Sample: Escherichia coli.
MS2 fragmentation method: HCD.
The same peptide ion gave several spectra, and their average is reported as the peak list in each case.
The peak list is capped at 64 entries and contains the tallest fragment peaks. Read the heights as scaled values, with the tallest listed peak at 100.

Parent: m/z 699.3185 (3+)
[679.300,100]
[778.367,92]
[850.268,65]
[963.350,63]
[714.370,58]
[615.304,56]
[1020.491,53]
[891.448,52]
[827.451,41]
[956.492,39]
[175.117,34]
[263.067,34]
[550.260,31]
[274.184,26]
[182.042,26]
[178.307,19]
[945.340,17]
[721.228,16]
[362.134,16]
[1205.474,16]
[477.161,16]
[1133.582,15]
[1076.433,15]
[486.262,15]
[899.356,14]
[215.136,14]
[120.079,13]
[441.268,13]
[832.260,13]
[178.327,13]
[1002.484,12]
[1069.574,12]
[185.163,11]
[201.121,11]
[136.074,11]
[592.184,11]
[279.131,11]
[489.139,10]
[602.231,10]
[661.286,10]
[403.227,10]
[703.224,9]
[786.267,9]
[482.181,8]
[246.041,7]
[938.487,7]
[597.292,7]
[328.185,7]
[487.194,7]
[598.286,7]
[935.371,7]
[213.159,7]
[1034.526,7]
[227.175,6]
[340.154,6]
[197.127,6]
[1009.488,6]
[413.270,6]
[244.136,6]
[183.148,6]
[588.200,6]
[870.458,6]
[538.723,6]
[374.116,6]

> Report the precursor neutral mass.
The neutral mass is 2094.934 Da, from (m/z − 1.00728) × 3.

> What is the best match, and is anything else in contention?
DM[Oxidation]VDDEELLELVEM[Oxidation]EVR (confident, 99%)

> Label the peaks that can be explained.
y1 at 175.117, int(LV-28) at 185.163, int(LV) at 213.159, int(LL) at 227.175, b2 at 263.067, y2 at 274.184, y5(2+) at 340.154, b3 at 362.134, int(DEE) at 374.116, y3 at 403.227, b4 at 477.161, y4-64 at 486.262, int(DEEL) at 487.194, int(DDEE) at 489.139, y4 at 550.260, b5 at 592.184, y5-64 at 615.304, y5-18 at 661.286, y5 at 679.300, y6-64 at 714.370, b6 at 721.228, y6 at 778.367, b7-64 at 786.267, y7-64 at 827.451, b7-18 at 832.260, b7 at 850.268, y7 at 891.448, b8-64 at 899.356, b8-18 at 945.340, y8-64 at 956.492, b8 at 963.350, y8-18 at 1002.484, y8 at 1020.491, y9-64 at 1069.574, b9 at 1076.433, y9 at 1133.582, b10 at 1205.474

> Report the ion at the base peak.
Ion y5 is the peak at m/z 679.300: the last 5 residues (EMEVR), charge 1+.